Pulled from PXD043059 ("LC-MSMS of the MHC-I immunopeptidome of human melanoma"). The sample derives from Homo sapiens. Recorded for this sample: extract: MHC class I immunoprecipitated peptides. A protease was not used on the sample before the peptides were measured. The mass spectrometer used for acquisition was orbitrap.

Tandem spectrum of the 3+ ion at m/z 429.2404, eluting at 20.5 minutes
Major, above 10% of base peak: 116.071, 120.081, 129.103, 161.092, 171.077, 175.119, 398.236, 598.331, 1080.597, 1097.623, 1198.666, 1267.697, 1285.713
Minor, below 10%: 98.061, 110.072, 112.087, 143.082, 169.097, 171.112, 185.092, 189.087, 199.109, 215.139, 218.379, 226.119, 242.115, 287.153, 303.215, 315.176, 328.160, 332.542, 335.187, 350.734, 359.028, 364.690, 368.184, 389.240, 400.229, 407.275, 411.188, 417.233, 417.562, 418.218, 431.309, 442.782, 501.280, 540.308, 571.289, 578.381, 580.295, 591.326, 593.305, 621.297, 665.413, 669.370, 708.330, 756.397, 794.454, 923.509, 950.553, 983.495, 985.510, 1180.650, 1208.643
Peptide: STFRESFKKR 99%
Molecular formula: C57H92N18O16
Calculated mass: 1284.6939 Da
Precursor error: +4.3 ppm
Bonds covered: 9 of 9
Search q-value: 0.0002
Protein match: Nuclear autoantigen Sp-100 (SP100, P23497)
Position in protein: 389-398
Taxon: Homo sapiens
Peak assignments:
175.119	y1
303.215	y2
431.309	y3
578.381	y4
665.413	y5
794.454	y6
950.553	y7
1097.623	y8
1198.666	y9
400.229	y9^3
189.087	b2
621.297	b5
708.330	b6
983.495	b8
1080.597	y8-NH3
540.308	y8-H2O^2
1180.650	y9-H2O
591.326	y9-NH3^2
171.077	b2-H2O
161.092	a2
593.305	a5
112.087	immonium R-NH3
120.081	immonium F